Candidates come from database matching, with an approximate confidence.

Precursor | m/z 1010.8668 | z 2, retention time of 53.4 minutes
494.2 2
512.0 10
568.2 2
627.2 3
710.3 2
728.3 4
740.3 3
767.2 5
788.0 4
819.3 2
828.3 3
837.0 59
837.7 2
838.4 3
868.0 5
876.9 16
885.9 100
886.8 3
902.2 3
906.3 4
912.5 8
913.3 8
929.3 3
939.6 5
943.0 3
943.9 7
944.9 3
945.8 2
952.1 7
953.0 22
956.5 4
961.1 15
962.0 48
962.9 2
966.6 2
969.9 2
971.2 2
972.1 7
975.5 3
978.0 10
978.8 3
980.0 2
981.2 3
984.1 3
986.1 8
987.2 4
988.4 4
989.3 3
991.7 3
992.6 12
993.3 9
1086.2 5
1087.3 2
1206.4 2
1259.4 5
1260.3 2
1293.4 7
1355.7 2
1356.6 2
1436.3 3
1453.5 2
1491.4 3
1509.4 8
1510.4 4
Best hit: YSPGYC(cam)SSDS(ph)PLDS(ph)PTK - 0.75 or YSPGYC(cam)SSDS(ph)PLDSPT(ph)K - 0.15
Localization is not certain.
Protein: Diacylglycerol lipase-beta (Daglb, Q91WC9); Protein's organism: Mus musculus; Precursor neutral mass: 2019.719 Da
Assigned peaks under the best match:
y4	512.0
b5	568.2
y5	627.2
b6	728.3
y6	740.3
y7-H2O	819.3
y15-H2O++	876.9
y15++	885.9
b8	902.2
y8-H3PO4	906.3
precursor-H3PO4++	962.0
b10-H3PO4	1086.2
b10-H3PO4 iso1	1087.3
y10	1206.4
y11	1293.4
y12-NH3	1436.3
b13-H2O	1491.4
b13	1509.4
b13 iso1	1510.4

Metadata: The sample is from Mus musculus. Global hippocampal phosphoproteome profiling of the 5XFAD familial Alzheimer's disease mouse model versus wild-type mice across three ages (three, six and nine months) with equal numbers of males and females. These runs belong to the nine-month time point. Conditions of this sample: material: hippocampus; time: 9 months of age; extract: TiO2-enriched phosphopeptides. Peptides were produced with trypsin as the protease. Acquired on LTQ Orbitrap Elite with CID. The fragment scans are low resolution (about ±0.5 m/z).